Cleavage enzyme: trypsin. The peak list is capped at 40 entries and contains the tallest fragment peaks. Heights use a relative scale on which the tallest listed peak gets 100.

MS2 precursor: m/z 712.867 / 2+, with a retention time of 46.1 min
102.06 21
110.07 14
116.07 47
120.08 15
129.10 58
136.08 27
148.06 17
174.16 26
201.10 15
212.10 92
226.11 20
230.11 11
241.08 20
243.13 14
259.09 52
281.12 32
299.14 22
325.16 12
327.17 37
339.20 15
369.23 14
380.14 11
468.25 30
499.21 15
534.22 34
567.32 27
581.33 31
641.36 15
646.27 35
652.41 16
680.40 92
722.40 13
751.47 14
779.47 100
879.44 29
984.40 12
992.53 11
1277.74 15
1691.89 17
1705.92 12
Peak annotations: 779.47 (b7); 680.40 (b6); 259.09 (y2-18); 646.27 (y6); 281.12 (internal PNS-18); 581.33 (internal PQLEI); 468.25 (internal PQLE); 567.32 (b5); 299.14 (internal PNS); 102.06 (Imm-E); 148.06 (y1); 652.41 (a6); 499.21 (internal PNSAE); 339.20 (internal PQL); 751.47 (a7)
Best match: VPQLEIVPNSAEE (85%)
Elemental formula: C62H101N15O23
Calculated mass: 1423.7195 Da
Share of listed intensity explained: 47%
Precursor neutral mass: 1423.719 Da
Cleavage: one end was not made by the enzyme